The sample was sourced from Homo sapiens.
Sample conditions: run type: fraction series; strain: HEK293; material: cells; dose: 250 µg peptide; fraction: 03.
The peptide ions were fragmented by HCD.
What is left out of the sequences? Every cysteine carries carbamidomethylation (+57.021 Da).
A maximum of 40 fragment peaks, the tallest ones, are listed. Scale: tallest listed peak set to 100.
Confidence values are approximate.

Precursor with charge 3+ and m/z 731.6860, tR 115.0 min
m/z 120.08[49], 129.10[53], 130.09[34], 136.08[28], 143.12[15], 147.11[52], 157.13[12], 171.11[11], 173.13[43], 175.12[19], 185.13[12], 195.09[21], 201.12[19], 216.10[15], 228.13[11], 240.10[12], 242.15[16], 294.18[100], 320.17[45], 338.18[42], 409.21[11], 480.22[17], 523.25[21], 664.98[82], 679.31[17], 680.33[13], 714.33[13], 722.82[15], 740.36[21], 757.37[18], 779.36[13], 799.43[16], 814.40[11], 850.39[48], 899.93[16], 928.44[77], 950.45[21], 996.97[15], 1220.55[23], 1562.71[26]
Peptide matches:
1. SLHGGIDQYDRDSIINDFK | very high, 99%
Formula: C95H145N27O33; Monoisotopic mass: 2192.0498 Da; Mass error: -6.2 ppm; Explained intensity: 76%; Bond coverage: 11 of 18; Protein match: Probable ATP-dependent RNA helicase DDX46 (DDX46, Q7L014); Protein's organism: Homo sapiens; Precursor neutral mass: 2192.036 Da
Annotation:
- F immonium, 120.08
- y(1)-H2O, 129.10
- y(1)-NH3, 130.09
- Y immonium, 136.08
- internal GI-CO, 143.12
- y(1), 147.11
- internal GI, 171.11
- a(2), 173.13
- internal HG, 195.09
- b(2), 201.12
- internal IN, 228.13
- y(2), 294.18
- b(3)-H2O, 320.17
- b(3), 338.18
- y(3), 409.21
- y(4), 523.25
- y(17)(3+), 664.98
- b(12)(2+), 679.31
- b(7), 680.33
- b(13)(2+), 722.82
- y(12)(2+), 757.37
- b(14)(2+), 779.36
- y(15)(2+), 899.93
- y(16)(2+), 928.44
- b(17)(2+), 950.45
- y(17)(2+), 996.97